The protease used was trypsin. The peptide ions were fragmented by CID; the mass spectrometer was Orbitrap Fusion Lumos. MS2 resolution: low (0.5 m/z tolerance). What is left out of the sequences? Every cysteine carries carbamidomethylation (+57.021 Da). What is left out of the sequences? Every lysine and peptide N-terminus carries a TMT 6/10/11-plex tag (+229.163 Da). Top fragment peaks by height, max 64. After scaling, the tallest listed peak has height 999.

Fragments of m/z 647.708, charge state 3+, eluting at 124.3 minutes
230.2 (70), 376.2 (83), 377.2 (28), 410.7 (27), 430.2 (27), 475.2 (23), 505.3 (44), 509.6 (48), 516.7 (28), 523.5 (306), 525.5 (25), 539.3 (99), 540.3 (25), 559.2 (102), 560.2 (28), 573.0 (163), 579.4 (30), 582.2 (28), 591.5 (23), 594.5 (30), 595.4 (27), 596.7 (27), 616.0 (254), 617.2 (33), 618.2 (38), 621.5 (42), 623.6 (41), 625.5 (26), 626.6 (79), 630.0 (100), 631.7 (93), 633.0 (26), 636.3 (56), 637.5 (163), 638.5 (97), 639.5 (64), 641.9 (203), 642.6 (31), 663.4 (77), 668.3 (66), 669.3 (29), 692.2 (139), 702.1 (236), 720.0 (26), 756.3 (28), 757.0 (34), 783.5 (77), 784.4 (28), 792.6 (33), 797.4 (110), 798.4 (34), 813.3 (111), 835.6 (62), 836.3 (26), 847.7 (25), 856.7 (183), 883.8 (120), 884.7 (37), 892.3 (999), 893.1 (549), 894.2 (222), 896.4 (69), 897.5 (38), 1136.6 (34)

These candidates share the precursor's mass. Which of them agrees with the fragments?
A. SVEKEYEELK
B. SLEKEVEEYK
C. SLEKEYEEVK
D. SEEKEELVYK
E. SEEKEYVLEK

B, sequence SLEKEVEEYK. Count of matched b and y ions: 5 for A, 15 for B, 11 for C, 8 for D and 5 for E.

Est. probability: 99%
Fragment annotation: y1 (376.2) | y1 isotope (377.2) | b2 (430.2) | b5^2+ (523.5) | y2 (539.3) | y2 isotope (540.3) | b3 (559.2) | b3 isotope (560.2) | b6^2+ (573.0) | b7^2+ (637.5) | precursor-H2O^3+ (641.9) | y3 (668.3) | y3 isotope (669.3) | y7^2+ (692.2) | b8^2+ (702.1) | b9^2+ (783.5) | y4 (797.4) | y4 isotope (798.4) | y9^2+ (813.3) | y5 (896.4) | y5 isotope (897.5)